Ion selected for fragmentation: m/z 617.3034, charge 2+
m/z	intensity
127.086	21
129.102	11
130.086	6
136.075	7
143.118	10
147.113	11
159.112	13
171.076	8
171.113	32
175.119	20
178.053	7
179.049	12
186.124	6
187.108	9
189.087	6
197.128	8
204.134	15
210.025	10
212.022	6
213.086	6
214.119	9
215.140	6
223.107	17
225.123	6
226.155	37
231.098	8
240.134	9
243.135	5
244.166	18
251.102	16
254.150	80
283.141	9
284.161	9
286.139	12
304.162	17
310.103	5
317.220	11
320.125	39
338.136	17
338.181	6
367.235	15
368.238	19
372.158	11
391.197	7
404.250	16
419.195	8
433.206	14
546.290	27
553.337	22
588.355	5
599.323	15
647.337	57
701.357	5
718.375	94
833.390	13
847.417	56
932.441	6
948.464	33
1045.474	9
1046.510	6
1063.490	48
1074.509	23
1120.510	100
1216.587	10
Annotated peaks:
175.12	y1 +R
304.16	y2 +E
433.21	y3 +E
546.29	y4 +I
647.34	y5 +T
718.38	y6 +A
847.42	y7 +E
948.46	y8 +T
1063.49	y9 +S[+27.9949]
1120.51	y10 +G
171.11	b2 +LG
286.14	b3 +S[+27.9949]
1045.47	y9-H2O
143.12	a2
197.13	int TI-H2O
213.09	int TE-H2O
215.14	int TI
225.12	int IE-H2O
231.10	int TE
243.14	int IE
Putative peptide: LGS[+27.9949]TEATIEER
Chance of being right: 0.90
Chemical formula: C50H84N14O22 | Explained intensity: 48% | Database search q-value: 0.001 | Source protein: WD repeat-containing protein 43 (Wdr43, Q6ZQL4) | Position in protein: 430-440 | Taxon: Mus musculus | Precursor neutral mass: 1232.592 Da

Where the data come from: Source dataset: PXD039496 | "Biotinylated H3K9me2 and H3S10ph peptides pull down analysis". The sample originates from Mus musculus. Experimental condition: strain: EGFP-SSC cell line; material: spermatogonial stem cell lysate; treatment: H3K9me2 peptide bait; time: 48 h differentiation co-culture; extract: biotin-streptavidin peptide pull-down, on-bead digest. Proteins were digested with trypsin. Measured on Orbitrap Fusion Lumos. The software merged each recognised isotope cluster into one peak at charge 1.